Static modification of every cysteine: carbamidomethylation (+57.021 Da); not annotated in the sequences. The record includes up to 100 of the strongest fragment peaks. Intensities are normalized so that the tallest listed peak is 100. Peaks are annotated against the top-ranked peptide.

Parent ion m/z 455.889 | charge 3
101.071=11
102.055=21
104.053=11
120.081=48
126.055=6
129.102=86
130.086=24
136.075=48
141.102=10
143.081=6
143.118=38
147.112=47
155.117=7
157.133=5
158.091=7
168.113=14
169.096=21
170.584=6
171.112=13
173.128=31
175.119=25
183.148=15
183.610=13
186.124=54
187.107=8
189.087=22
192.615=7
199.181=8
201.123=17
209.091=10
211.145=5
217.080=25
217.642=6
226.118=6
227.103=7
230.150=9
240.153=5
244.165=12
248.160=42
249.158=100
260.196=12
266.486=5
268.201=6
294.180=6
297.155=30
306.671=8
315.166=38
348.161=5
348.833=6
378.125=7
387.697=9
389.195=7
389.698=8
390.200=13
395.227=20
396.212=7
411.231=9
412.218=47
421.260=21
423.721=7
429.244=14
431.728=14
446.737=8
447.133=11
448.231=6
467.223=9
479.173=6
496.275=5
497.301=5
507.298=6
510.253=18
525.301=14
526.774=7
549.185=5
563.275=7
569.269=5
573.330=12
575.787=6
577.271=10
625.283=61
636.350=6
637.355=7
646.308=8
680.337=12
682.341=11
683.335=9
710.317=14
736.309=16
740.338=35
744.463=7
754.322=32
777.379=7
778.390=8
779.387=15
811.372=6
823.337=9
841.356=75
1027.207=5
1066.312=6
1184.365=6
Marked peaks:
  147.112 y1 +K
  248.160 y2 +T
  395.227 y3 +F
  510.253 y4 +D
  625.283 y5 +D
  754.322 y6 +E
  841.356 y7 +S
  186.124 b2 +GK
  315.166 b3 +E
  412.218 b4 +P
  525.301 b5 +I
  306.671 b6^2 +S
  129.102 y1-H2O
  130.086 y1-NH3
  230.150 y2-H2O
  736.309 y6-H2O
  823.337 y7-H2O
  646.308 y11-NH3^2
  168.113 b2-H2O
  169.096 b2-NH3
  297.155 b3-H2O
  447.133 internal SEDD
  479.173 internal DDFT
  102.055 imm E
  120.081 imm F
Top candidate: GKEPISEDDFTK 0.99
Chemical formula: C59H92N14O23
Monoisotopic mass: 1364.6460 Da
Backbone bonds with an ion: 10 of 11
Protein match: VLRF1 domain-containing protein (AXG93_2210s1030, A0A176VWN2)
Stretches of unproven order: G1-K2

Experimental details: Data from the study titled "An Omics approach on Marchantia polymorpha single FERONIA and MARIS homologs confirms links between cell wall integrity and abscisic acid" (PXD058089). Sample from Marchantia polymorpha. Cleaved with trypsin. Instrument: Q Exactive Plus, HCD.